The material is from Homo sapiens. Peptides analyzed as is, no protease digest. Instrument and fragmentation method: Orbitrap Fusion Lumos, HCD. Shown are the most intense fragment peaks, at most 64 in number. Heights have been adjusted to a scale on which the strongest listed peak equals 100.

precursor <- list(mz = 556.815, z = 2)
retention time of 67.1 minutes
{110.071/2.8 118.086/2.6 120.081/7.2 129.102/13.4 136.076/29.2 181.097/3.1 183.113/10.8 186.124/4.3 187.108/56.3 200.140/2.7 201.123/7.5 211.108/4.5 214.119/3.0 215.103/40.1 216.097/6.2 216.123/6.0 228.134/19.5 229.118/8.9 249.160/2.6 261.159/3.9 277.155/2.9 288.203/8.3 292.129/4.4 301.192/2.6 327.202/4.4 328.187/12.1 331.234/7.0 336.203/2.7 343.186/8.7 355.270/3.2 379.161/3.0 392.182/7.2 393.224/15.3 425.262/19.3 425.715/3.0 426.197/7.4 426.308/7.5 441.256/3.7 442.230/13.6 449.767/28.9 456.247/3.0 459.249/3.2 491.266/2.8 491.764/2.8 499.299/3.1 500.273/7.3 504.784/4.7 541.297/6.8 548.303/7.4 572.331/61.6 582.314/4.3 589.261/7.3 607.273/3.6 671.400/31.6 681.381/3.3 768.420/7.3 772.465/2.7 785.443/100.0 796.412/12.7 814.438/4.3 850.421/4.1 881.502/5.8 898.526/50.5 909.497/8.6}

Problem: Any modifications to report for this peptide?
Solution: No, nothing to report.

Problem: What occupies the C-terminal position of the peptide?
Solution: Leucine or isoleucine [L/I].

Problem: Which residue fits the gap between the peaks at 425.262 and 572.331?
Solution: A difference of 147.069 is observed; it matches phenylalanine (F), residue mass 147.068.

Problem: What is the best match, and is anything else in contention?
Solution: DVINVFHRL
Posterior probability: 0.99
Alternatives: none found

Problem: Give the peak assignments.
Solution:
288.203  y2
425.262  y3
572.331  y4
671.400  y5
336.203  y5(2+)
785.443  y6
393.224  y6(2+)
898.526  y7
449.767  y7(2+)
499.299  y8(2+)
215.103  b2
328.187  b3
442.230  b4
541.297  b5
491.266  b8(2+)
768.420  y6-NH3
881.502  y7-NH3
441.256  y7-NH3(2+)
187.108  a2
548.303  precursor-NH3(2+)
186.124  int(NV-CO)
200.140  int(IN-CO)
214.119  int(NV)
228.134  int(IN)
327.202  int(VIN)
110.071  H immonium
120.081  F immonium
491.764  b8(2+) 13C